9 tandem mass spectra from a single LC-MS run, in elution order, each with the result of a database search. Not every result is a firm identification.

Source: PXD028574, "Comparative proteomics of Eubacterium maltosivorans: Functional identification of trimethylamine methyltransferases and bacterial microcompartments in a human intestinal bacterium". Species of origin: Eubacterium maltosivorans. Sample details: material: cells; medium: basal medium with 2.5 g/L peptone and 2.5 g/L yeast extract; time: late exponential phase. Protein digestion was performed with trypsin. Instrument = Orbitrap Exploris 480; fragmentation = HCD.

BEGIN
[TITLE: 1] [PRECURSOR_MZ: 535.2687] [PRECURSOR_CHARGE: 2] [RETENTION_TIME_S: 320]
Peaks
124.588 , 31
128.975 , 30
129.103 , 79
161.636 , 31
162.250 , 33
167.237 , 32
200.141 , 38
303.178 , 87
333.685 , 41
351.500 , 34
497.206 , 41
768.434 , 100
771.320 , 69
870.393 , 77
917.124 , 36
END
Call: AKVYSQMDK (confidence 90%)
Mods: none; Matched intensity: 35%; Cleavages seen: 2 of 8
Peaks accounted for: {"129.103": "y1-H2O", "870.393": "y7", "771.320": "y6", "200.141": "b2"}

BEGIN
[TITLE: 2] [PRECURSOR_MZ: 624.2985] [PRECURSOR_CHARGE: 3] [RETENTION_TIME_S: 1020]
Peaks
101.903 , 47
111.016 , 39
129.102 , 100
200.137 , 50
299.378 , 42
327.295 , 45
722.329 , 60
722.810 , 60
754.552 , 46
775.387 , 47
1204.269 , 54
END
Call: AKVEAYTDSMEVDEKR (confidence 60%)
Peaks accounted for: {"722.329": "y12++", "200.137": "b2", "775.387": "y6"}

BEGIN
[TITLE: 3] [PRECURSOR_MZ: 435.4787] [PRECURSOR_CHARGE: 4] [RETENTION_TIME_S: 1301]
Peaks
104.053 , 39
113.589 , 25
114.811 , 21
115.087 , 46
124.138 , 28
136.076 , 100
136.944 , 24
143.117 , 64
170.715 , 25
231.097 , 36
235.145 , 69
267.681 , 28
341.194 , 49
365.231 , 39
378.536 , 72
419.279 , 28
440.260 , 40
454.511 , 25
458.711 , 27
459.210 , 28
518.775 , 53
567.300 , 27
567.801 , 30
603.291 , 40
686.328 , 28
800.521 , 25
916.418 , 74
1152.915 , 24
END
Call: KHVPVYVTEDMVGHK (confidence 90%)
Mods: none; Matched intensity: 46%; Cleavages seen: 5 of 14
Peaks accounted for: {"136.076": "immonium Y", "916.418": "y8", "518.775": "b9-NH3++", "341.194": "y3", "440.260": "y4", "104.053": "immonium M", "365.231": "b3", "231.097": "int. TE", "686.328": "y6", "459.210": "y8++ isotope", "458.711": "y8++"}

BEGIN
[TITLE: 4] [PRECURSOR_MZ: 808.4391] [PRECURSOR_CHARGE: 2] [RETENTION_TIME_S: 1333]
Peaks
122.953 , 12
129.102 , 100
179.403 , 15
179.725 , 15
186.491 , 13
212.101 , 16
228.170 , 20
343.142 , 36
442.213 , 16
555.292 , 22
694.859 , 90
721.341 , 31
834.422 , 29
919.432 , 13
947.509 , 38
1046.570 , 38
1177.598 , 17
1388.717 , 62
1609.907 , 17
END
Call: VKPNMVLITDESAAK (confidence 90%)
Mods: none; Matched intensity: 82%; Cleavages seen: 6 of 14
Peaks accounted for: {"129.102": "y1-H2O", "694.859": "y13++", "1388.717": "y13", "947.509": "y9", "1046.570": "y10", "343.142": "int. PNM", "721.341": "y7", "834.422": "y8", "228.170": "b2", "1177.598": "y11", "442.213": "int. PNMV", "212.101": "int. PN"}

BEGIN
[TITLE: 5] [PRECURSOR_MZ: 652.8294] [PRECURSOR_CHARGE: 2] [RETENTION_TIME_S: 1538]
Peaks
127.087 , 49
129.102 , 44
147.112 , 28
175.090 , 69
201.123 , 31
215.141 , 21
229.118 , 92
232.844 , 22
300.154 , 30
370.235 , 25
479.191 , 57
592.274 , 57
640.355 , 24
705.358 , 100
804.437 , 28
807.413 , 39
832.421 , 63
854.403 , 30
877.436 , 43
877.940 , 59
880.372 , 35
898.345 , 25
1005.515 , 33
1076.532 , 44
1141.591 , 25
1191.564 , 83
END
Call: IDASNVLLNCDK (confidence 99%)
Mods: none; Matched intensity: 54%; Cleavages seen: 8 of 11
Peaks accounted for: {"705.358": "y6", "229.118": "b2", "1191.564": "y11", "592.274": "y5", "479.191": "y4", "129.102": "y1-H2O", "1076.532": "y10", "1005.515": "y9", "201.123": "a2", "300.154": "b3", "804.437": "y7", "147.112": "y1"}

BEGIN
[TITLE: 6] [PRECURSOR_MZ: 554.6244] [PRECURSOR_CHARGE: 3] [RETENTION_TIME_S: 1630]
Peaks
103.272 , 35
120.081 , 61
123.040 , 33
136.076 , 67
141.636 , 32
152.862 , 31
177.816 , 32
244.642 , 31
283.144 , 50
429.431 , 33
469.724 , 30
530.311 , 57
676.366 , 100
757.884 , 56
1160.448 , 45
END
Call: FYYEILEKDASRK (confidence 90%)
Mods: none; Matched intensity: 56%; Cleavages seen: 3 of 12
Peaks accounted for: {"676.366": "y11++", "136.076": "immonium Y", "120.081": "immonium F", "530.311": "y9++", "757.884": "y12++", "283.144": "a2"}

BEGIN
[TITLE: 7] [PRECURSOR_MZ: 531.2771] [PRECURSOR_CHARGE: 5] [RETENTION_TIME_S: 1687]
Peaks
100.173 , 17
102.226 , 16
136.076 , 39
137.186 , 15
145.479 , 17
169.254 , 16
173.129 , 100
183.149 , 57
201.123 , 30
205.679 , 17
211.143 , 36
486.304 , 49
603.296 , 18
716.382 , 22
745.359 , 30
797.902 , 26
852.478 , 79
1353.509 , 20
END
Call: TVIDRTQMIYNLEDHSHIPNKK (confidence 60%)
Peaks accounted for: {"173.129": "a2", "183.149": "int. IP-CO", "486.304": "y4", "136.076": "immonium Y", "211.143": "int. IP", "201.123": "b2", "797.902": "y13++", "716.382": "y12++"}

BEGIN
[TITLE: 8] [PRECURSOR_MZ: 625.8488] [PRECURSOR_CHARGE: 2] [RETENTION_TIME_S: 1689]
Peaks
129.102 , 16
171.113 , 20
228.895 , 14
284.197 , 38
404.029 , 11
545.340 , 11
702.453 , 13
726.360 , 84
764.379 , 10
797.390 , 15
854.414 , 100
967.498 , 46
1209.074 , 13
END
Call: GLILGAPAYYGR (confidence 90%)
Mods: none; Matched intensity: 77%; Cleavages seen: 5 of 11
Peaks accounted for: {"854.414": "y8", "726.360": "y6", "967.498": "y9", "284.197": "b3", "171.113": "b2", "797.390": "y7"}

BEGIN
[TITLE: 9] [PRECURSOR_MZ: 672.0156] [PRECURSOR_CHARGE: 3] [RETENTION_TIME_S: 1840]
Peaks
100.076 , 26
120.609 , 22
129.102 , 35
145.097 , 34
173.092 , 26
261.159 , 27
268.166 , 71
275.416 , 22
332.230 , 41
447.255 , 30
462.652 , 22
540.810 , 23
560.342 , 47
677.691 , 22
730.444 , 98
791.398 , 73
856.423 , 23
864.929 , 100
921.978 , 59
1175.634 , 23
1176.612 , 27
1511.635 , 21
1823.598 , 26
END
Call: ATLFYDKDCNLGLLDGKK (confidence 90%)
Mods: none; Matched intensity: 67%; Cleavages seen: 7 of 17
Peaks accounted for: {"864.929": "y15++", "730.444": "y7", "791.398": "y14++", "268.166": "b3-H2O", "560.342": "y5", "332.230": "y3", "129.102": "y1-H2O", "145.097": "a2", "447.255": "y4", "261.159": "int. LF", "173.092": "b2", "856.423": "y15-NH3++"}